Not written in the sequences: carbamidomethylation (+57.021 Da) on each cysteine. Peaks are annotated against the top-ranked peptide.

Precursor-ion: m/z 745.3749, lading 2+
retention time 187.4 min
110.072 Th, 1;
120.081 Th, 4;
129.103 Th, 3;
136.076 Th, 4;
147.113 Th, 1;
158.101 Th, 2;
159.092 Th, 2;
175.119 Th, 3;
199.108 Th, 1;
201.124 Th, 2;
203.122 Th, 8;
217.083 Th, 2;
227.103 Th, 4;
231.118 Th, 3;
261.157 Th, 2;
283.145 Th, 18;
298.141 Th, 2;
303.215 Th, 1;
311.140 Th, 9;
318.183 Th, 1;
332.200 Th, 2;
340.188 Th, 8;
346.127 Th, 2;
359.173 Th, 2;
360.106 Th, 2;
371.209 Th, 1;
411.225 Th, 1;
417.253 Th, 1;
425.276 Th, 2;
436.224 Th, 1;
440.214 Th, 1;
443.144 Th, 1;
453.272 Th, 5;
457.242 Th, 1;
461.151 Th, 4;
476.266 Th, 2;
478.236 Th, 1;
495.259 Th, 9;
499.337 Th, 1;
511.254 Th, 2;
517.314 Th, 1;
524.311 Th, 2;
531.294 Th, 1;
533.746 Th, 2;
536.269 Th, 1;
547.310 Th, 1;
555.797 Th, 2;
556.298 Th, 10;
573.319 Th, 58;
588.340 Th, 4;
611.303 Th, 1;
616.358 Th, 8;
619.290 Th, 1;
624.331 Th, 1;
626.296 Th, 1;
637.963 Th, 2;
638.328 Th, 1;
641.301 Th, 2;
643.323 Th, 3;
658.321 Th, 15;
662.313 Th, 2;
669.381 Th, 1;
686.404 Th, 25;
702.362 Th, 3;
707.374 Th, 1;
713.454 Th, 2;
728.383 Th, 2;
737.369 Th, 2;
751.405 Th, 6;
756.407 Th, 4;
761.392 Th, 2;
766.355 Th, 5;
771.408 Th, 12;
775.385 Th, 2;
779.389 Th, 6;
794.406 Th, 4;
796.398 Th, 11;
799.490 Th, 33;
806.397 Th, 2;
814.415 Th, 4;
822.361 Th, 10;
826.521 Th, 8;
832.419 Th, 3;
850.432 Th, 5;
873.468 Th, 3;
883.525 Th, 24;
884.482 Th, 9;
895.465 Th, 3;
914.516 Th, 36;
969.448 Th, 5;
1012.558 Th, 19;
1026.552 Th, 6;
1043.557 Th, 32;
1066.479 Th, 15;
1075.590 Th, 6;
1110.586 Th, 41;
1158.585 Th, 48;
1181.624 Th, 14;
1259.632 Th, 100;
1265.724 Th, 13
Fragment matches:
  1259.632 y11
  573.319 y5
  1158.585 y10
  914.516 y8
  799.490 y7
  1043.557 y9
  686.404 y6
  556.298 y5-NH3
  203.122 a2
  461.151 int(TDED)
  175.119 y1
  231.118 b2
  360.106 int(DED)
  201.124 int(VT)
  217.083 int(TD)
  346.127 int(TDE)
  476.266 y4
  669.381 y6-NH3
Call: MVTDEDLLPGMLR
Probability correct: 99%
Molecular formula: C63H108N16O21S2
Mass error: +2.4 ppm
Share of listed intensity explained: 48%
Bond coverage: 9 of 12
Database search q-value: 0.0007
Neutral mass: 1488.735 Da
Stretches of unproven order: M1-V2, G10-L12

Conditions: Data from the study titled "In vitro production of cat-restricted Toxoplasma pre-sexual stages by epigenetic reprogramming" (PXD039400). Species in the dataset: Homo sapiens and Toxoplasma gondii RH. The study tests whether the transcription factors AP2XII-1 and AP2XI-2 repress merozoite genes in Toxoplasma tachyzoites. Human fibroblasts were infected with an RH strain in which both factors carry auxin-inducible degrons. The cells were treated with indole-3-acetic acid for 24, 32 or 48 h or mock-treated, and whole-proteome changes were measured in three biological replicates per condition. Sample details: strain: RH AP2XII-1 mAID / AP2XI-2 mAID; material: infected human foreskin fibroblast cells; genotype: AP2XII-1 and AP2XI-2 conditional double knockdown (auxin-inducible degron); treatment: indole-3-acetic acid (AP2 depletion); time: 48 h; medium: DMEM with 10% fetal bovine serum. Proteins were cut into peptides with trypsin. The instrument in this experiment was Q Exactive HF.